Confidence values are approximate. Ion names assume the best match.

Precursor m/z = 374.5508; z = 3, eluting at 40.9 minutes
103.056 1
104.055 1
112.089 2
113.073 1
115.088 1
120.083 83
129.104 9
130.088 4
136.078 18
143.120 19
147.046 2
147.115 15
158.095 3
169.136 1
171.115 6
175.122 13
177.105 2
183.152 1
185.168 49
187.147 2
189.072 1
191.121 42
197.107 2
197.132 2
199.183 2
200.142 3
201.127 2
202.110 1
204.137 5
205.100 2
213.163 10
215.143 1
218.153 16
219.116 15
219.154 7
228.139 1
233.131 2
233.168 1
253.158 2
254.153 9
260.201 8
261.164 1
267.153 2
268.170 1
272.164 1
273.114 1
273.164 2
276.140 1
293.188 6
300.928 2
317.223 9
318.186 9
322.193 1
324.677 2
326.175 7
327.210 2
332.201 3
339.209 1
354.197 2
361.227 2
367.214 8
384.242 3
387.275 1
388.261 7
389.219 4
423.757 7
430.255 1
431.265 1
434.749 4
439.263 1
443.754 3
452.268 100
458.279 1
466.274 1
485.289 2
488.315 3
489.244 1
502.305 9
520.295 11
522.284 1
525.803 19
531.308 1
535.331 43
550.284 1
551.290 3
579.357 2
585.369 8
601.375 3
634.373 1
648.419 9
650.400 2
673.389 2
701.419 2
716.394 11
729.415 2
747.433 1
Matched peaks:
175.122	y1+ +R
322.193	y2+ +F
520.295	y4+ +PT
367.214	y6++ +GR
423.757	y7++ +I
452.268	y8++ +G
525.803	y9++ +F
219.116	b2+ +AF
276.140	b3+ +G
158.095	y1-NH3+
716.394	y6-NH3+
443.754	y8-NH3++
191.121	a2+
143.120	internal-GI-CO
171.115	internal-GI
177.105	internal-FG-CO
205.100	internal-FG
228.139	internal-GIG
318.186	internal-FGI
384.242	internal-GIGR
112.089	immonium R-NH3
120.083	immonium F
Top hit: AFGIGRPTFR
Estimated confidence: 0.99
Competing matches: none
PTMs: none; Formula: C52H80N16O12; Error: +14.6 ppm; Bonds covered: 7 of 9; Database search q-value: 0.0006; Protein match: Thiol reductant ABC exporter subunit CydC (cydC, A0A7Z8G5G8); Residues: 77-86; Observed mass: 1120.631 Da; Residues whose order the peaks leave open: G5-R6, P7-T8

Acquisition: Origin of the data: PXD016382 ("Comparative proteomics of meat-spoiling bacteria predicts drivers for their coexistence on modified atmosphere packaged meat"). Experimental condition: material: bacterial cells; medium: meat simulation medium; time: exponential growth phase. The protein sample was treated with trypsin for digestion. Measured on Q Exactive HF-X (HCD).